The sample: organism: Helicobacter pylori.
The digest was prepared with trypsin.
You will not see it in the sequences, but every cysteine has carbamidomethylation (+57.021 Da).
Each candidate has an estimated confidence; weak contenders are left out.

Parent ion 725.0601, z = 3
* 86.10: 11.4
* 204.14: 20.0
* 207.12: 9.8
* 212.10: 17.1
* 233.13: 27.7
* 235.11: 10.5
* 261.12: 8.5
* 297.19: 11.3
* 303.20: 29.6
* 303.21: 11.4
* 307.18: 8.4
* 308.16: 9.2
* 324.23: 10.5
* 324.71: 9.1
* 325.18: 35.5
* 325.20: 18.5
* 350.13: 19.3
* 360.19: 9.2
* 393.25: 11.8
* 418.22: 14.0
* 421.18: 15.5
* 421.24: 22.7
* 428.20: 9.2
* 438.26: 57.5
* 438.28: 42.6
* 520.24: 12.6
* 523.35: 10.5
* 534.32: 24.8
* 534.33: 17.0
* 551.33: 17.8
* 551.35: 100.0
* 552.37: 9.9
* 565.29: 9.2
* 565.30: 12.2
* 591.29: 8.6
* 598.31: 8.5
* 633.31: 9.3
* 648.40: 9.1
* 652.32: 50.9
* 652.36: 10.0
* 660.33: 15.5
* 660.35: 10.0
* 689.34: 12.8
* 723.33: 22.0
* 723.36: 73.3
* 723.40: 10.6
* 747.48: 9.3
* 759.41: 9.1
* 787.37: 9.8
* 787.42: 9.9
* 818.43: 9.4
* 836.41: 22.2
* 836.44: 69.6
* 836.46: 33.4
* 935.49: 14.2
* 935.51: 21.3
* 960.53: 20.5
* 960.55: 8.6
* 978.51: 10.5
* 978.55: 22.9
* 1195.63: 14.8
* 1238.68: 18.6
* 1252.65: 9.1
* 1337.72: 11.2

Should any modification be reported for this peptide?
No.

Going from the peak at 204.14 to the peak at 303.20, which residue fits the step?
The match is valine (V): gap 99.06, residue mass 99.07.

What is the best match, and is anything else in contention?
NPLLIPVSSGPYVIASFDVGK
How sure: 0.99

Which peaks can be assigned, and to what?
86.10,immonium L/I
204.14,y2
212.10,b2
233.13,int(PY-CO)
235.11,int(SF)
261.12,int(PY)
297.19,a3
303.20,y3
307.18,b3-H2O
308.16,b3-NH3
324.23,int(PLL)
325.18,b3
350.13,int(SFD)
360.19,int(PYV)
418.22,y4
421.24,b4-NH3
438.28,b4
523.35,a5
534.33,b5-NH3
551.35,b5
565.30,y5
598.31,y11^2
648.40,b6
652.32,y6
723.36,y7
747.48,b7
818.43,y8-H2O
836.46,y8
935.51,y9
960.55,b10-H2O
978.55,b10
1195.63,y11
1238.68,b12
1252.65,y12
1337.72,b13

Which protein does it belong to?
Peptide ABC transporter substrate-binding protein (AA977_05820, A0A1A9HFW9, Helicobacter pylori), residues 199 to 219; it is shared, with other genes numbering 31.